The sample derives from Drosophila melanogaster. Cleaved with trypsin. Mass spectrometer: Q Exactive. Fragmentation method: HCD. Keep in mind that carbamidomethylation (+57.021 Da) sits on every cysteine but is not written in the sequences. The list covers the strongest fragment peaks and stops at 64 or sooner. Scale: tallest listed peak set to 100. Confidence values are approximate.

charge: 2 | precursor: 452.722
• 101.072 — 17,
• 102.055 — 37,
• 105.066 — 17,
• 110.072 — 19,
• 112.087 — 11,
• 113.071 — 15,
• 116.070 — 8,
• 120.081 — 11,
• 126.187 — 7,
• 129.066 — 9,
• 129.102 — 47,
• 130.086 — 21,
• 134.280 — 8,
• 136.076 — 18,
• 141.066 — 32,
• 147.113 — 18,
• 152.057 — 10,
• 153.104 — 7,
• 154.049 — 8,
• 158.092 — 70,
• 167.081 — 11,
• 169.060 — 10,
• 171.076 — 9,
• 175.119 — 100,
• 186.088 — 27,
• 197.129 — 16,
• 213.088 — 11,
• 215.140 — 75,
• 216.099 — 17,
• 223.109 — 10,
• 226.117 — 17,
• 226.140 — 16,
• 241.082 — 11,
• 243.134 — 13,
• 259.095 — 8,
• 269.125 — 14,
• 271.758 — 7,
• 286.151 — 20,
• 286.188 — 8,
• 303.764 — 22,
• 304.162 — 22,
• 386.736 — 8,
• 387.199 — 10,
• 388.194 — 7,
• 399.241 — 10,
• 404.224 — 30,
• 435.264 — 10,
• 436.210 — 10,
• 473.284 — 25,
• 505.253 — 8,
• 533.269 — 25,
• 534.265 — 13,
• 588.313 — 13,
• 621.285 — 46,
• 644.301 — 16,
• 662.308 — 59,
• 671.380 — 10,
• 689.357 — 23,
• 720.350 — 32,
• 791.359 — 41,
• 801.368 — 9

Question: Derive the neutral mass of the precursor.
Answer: Multiplying (m/z − 1.00728) by 2 gives a neutral mass of 903.429 Da.

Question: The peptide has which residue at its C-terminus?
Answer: Arginine [R].

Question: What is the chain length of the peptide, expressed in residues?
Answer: 7 amino acid residues.

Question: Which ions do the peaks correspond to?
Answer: y1 +R (175.12), y3 +TQ (404.22), y4 +E (533.27), y5 +E (662.31), y6 +E (791.36), b2 +LE (243.13), y1-NH3 (158.09), y2-NH3 (286.15), y3-NH3 (387.20), y5-H2O (644.30), a2 (215.14), imm. Q (101.07), imm. E (102.06), imm. R-NH3 (112.09)

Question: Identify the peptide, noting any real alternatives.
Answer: LEEETQR, 0.98

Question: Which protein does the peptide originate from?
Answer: Cullin homolog 1 (Cul1, Q24311), residues 259 to 265 (shared; other genes: 1).

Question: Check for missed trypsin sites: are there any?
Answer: The peptide contains none.

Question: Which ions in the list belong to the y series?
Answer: y1, y3, y4, y5 and y6.

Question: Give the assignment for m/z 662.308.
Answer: The peak at m/z 662.308 is y5: the last 5 residues (EETQR), charge 1+.